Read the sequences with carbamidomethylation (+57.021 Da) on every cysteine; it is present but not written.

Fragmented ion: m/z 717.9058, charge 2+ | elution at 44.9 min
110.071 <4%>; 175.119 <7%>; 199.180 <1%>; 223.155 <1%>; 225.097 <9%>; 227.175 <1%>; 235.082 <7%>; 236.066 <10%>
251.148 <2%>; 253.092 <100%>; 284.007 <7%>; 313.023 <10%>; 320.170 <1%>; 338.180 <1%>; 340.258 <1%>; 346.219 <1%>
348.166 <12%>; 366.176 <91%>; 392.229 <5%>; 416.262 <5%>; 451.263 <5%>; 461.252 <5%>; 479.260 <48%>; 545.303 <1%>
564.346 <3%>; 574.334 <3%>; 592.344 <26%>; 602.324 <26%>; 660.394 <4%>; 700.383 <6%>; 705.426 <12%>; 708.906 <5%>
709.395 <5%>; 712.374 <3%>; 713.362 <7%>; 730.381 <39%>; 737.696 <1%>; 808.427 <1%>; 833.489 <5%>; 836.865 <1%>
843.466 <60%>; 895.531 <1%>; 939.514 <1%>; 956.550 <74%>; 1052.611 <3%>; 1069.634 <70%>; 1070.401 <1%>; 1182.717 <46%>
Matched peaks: 175.119 is y1 +R, 416.262 is y3 +QL, 545.303 is y4 +E, 602.324 is y5 +G, 730.381 is y6 +Q, 843.466 is y7 +L, 956.550 is y8 +L, 1069.634 is y9 +L, 1182.717 is y10 +L, 660.394 is y11++ +H, 253.092 is b2 +DH, 366.176 is b3 +L, 479.260 is b4 +L, 592.344 is b5 +L, 705.426 is b6 +L, 833.489 is b7 +Q, 712.374 is y6-H2O, 713.362 is y6-NH3, 939.514 is y8-NH3, 1052.611 is y9-NH3, 235.082 is b2-H2O, 348.166 is b3-H2O, 461.252 is b4-H2O, 574.334 is b5-H2O, 225.097 is a2, 338.180 is a3, 451.263 is a4, 564.346 is a5, 708.906 is precursor-H2O++, 709.395 is precursor-NH3++, 199.180 is internal-LL-CO, 223.155 is internal-HL-CO, 227.175 is internal-LL, 251.148 is internal-HL, 340.258 is internal-LLL, 110.071 is imm(H)
Possible sequences:
1) DHLLLLQGEQLR (high, 99%)
Mods: none
Matched intensity: 94%
Bond coverage: 10 of 11
Protein match: Kallikrein-10 (KLK10, O43240)
Protein positions: 99-110
Protein's organism: Homo sapiens
Neutral mass: 1433.797 Da

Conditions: Sample source (organism): Homo sapiens. Precursor fragmentation: HCD.